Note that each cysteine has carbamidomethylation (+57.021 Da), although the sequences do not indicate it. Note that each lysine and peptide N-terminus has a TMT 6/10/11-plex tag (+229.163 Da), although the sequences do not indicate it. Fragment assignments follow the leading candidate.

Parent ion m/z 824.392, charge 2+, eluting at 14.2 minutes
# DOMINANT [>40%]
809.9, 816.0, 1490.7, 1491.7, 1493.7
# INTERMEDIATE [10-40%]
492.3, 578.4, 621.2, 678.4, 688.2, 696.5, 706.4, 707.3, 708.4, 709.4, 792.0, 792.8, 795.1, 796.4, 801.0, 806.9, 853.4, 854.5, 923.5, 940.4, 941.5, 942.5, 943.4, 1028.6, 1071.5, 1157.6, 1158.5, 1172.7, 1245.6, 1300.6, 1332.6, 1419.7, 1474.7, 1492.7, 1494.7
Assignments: y6 (621.2), y7 +S (708.4), y11 (1157.6), b4 (578.4), b5 +Q (706.4), b6 +F (853.4), b7 +S (940.4), b5-18 (688.2), b7-17 (923.5), a5 (678.4), b5 isotope (707.3)
Candidate: SSSSQFSSGSQSSR 0.90
Monoisotopic mass: 1646.7699 Da; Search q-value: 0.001; Protein: Keratin, type I cytoskeletal 14 (Krt14, Q61781); Observed mass: 1646.769 Da; Specificity: one end was not made by the enzyme; Residues the ladder does not order: S1-S3, G9-R14

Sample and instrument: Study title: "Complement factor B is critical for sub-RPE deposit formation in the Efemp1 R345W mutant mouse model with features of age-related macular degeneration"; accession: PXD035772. Organism(s): Mus musculus. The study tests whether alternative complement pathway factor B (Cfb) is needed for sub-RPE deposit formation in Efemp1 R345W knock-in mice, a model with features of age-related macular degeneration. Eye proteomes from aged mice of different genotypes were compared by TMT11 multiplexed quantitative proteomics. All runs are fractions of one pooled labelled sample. Digestion protease: trypsin. Fragmentation was carried out by CID, with Orbitrap Fusion Lumos as the instrument. MS2 resolution: low (0.5 m/z tolerance).